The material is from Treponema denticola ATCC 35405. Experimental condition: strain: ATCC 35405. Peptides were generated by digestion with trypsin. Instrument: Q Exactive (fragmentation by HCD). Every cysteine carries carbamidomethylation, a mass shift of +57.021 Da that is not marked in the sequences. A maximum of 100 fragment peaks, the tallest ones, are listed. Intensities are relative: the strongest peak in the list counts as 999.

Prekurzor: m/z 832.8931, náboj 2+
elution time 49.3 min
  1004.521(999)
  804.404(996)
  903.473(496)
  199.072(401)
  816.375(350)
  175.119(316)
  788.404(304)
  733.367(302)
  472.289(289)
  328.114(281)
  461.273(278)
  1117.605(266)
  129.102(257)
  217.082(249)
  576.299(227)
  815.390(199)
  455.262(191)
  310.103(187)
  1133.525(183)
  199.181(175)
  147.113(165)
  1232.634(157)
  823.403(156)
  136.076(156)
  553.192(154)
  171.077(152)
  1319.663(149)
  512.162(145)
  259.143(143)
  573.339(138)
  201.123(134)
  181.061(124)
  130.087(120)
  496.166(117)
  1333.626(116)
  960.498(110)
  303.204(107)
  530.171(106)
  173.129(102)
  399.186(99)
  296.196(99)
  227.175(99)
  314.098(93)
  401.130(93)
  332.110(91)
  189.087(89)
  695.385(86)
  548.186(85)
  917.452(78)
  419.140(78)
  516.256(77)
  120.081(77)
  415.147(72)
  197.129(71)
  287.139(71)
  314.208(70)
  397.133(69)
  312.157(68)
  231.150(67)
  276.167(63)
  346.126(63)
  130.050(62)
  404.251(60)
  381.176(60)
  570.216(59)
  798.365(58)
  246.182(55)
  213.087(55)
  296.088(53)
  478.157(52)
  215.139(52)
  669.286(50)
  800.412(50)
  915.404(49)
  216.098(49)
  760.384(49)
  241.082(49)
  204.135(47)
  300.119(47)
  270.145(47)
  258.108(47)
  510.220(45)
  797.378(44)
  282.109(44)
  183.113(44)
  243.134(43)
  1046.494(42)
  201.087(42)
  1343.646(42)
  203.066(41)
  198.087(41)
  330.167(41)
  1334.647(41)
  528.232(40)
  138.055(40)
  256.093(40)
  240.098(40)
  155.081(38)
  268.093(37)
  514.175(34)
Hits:
1. ESESDITVACTPVTR: 99%
Molecular formula: C67H113N19O28S; Explained intensity: 52%; Bonds covered: 12 of 14; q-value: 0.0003; Source protein: Glucose-1-phosphate adenylyltransferase (glgC, Q73L30); Position in protein: 141-155; Organism: Treponema denticola; Precursor neutral mass: 1663.772 Da; Residues the ladder does not order: E1-S2, P12-V13
Annotation: TV-CO internal = 173.129 | y1 = 175.119 | TV-H2O internal = 183.113 | a2 = 189.087 | PV internal = 197.129 | b2-H2O = 199.072 | TV internal = 201.123 | SD internal = 203.066 | IT internal = 215.139 | b2 = 217.082 | y2-NH3 = 259.143 | y2 = 276.167 | ITV-H2O internal = 296.196 | DIT-H2O internal = 312.157 | ESD-H2O internal = 314.098 | ITV internal = 314.208 | b3-H2O = 328.114 | DIT internal = 330.167 | ESD internal = 332.110 | b3 = 346.126 | b4-H2O = 415.147 | SESD internal = 419.140 | y4-NH3 = 455.262 | y4 = 472.289 | b5-H2O = 530.171 | b5 = 548.186 | y5 = 573.339 | y6 = 733.367 | y7 = 804.404 | y8 = 903.473 | y9 = 1004.521 | y10 = 1117.605 | y11 = 1232.634 | y12 = 1319.663